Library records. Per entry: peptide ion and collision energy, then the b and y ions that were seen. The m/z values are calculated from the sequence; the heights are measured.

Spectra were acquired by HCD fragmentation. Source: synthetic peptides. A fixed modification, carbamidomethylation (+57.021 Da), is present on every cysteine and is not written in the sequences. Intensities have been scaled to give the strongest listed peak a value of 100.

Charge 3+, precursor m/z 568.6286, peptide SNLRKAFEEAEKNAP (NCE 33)
1275.6328 8 = b11+
1146.5902 3 = b10+
1075.5531 5 = b9+
946.5105 6 = b8+
817.4679 5 = b7+
794.9075 56 = b14++
759.3890 32 = b13++
758.3679 4 = y7+
751.9017 2 = y13++
702.3675 31 = b12++
670.3995 11 = b6+
638.3200 26 = b11++
629.3253 9 = y6+
599.3624 5 = b5+
573.7988 9 = b10++
538.2802 7 = b9++
473.7589 8 = b8++
429.2456 3 = y4+
409.2376 3 = b7++
335.7034 5 = b6++
315.1663 2 = b3+
202.0822 12 = b2+
187.1077 23 = y2+
116.0706 100 = y1+

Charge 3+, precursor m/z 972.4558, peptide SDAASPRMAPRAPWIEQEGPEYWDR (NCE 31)
1704.7653 5 = y13+
1421.6332 6 = y11+
1371.1243 37 = b24++
1308.5491 12 = y10+
1220.5712 11 = b22++
1179.5065 18 = y9+
1140.5579 4 = b11+
1139.0394 30 = b21++
1116.0205 7 = y18++
1051.4480 12 = y8+
1050.5004 6 = y17++
1025.9918 15 = b19++
1014.9818 10 = y16++
997.4811 28 = b18++
966.4554 22 = y15++
932.9598 8 = b17++
922.4053 42 = y7+
888.4048 6 = y14++
887.4040 8 = b9+
868.9305 26 = b16++
865.3839 10 = y6+
804.4092 5 = b15++
747.8672 5 = b14++
639.2885 27 = y4+
606.3011 6 = b12++
570.7826 22 = b11++
476.2252 5 = y3+
433.1956 2 = y6++
432.1725 6 = b5+
345.1405 8 = b4+
290.1459 5 = y2+
274.1034 22 = b3+
203.0663 9 = b2+
175.1190 100 = y1+

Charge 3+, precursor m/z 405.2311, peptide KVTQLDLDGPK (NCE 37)
757.4091 3 = y7+
685.3879 4 = b6+
644.3250 32 = y6+
570.3610 2 = b5+
529.2980 24 = y5+
457.2769 9 = b4+
416.2140 30 = y4+
343.1976 2 = b6++
329.2183 9 = b3+
301.1870 100 = y3+
244.1656 94 = y2+
228.1707 11 = b2+
147.1128 40 = y1+

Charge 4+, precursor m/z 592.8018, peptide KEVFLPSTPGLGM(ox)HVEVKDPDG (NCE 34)
995.4792 3 = y9+
902.4982 10 = b8+
858.4203 7 = y8+
827.8907 2 = y16++
759.3519 14 = y7+
747.3683 5 = y21+++
733.8508 50 = y14++
714.4185 2 = b6+
685.3245 24 = y13++
656.8137 7 = y12++
630.3093 11 = y6+
617.3657 84 = b5+
600.2717 7 = y11++
584.6138 2 = y17+++
571.7610 2 = y10++
531.2409 17 = y5+
523.2522 2 = y15+++
504.2816 30 = b4+
500.2791 2 = b9++
498.2433 10 = y9++
489.5696 68 = y14+++
457.2187 1 = y13+++
429.7138 1 = y8++
403.1460 27 = y4+
401.2289 1 = b7++
357.7129 3 = b6++
357.2133 13 = b3+
309.1865 2 = b5++
288.1190 100 = y3+
258.1448 13 = b2+
191.0663 4 = y2+

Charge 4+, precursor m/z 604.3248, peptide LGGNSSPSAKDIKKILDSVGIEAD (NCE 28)
1105.6050 4 = b22++
1041.0837 14 = b21++
1014.4850 3 = b11+
984.5416 62 = b20++
956.0309 20 = b19++
906.4967 3 = b18++
862.9807 4 = b17++
805.4672 8 = b16++
767.7360 4 = y23+++
761.0848 18 = b23+++
748.9252 4 = b15++
737.4058 83 = b22+++
694.3915 68 = b21+++
656.6968 71 = b20+++
637.6897 10 = b19+++
604.6669 19 = b18+++
516.2413 3 = b6+
507.7462 4 = b11++
429.2092 4 = b5+
342.1772 9 = b4+
334.1245 8 = y3+
228.1343 6 = b3+
205.0819 97 = y2+
171.1128 25 = b2+
134.0448 100 = y1+

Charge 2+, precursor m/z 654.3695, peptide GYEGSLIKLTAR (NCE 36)
1087.6470 54 = y10+
961.5353 2 = b9+
958.6044 96 = y9+
901.5829 29 = y8+
814.5509 40 = y7+
720.3563 1 = b7+
701.4669 79 = y6+
625.8588 7 = y11++
607.2722 3 = b6+
588.3828 100 = y5+
544.3271 28 = y10++
494.1881 4 = b5+
479.8058 25 = y9++
460.2878 46 = y4+
451.2951 9 = y8++
407.7791 4 = y7++
407.1561 3 = b4+
351.2371 4 = y6++
350.1347 10 = b3+
347.2037 24 = y3+
246.1561 7 = y2+
221.0921 47 = b2+
175.1190 22 = y1+